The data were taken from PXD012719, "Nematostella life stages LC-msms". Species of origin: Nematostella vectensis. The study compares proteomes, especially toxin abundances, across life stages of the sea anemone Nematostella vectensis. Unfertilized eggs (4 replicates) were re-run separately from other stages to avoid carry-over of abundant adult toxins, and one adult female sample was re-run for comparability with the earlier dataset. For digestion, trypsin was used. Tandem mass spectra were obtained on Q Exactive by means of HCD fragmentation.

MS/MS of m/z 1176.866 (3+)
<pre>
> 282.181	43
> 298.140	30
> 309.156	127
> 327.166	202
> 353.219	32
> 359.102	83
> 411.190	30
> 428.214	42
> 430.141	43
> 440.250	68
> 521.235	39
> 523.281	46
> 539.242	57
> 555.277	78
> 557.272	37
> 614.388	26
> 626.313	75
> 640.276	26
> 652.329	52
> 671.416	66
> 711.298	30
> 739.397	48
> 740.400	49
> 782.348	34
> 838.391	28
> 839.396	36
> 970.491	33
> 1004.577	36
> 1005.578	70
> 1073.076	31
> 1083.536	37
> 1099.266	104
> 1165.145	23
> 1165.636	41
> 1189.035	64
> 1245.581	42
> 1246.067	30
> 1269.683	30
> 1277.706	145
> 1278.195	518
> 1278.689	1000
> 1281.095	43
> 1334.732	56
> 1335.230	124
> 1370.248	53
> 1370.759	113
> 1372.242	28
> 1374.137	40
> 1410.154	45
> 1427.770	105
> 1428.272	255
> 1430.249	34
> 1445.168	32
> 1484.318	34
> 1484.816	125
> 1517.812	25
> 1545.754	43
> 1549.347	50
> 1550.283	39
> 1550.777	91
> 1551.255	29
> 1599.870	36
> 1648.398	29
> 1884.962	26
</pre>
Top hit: C(+39.99)SGAAPIAAWAIGGEDFYYPEHVGLAFGDGHGPR (outside chance)
Observed mass: 3527.576 Da
Assigned peaks: b4+ at 359.10; b5+ at 430.14; y5+ at 523.28; b7+ at 640.28; b9+ at 782.35; y11+ at 1083.54; y22++ at 1189.04; y23++ at 1245.58; y24++ at 1281.10; y25++ at 1374.14; y27++ at 1445.17; y15+ at 1545.75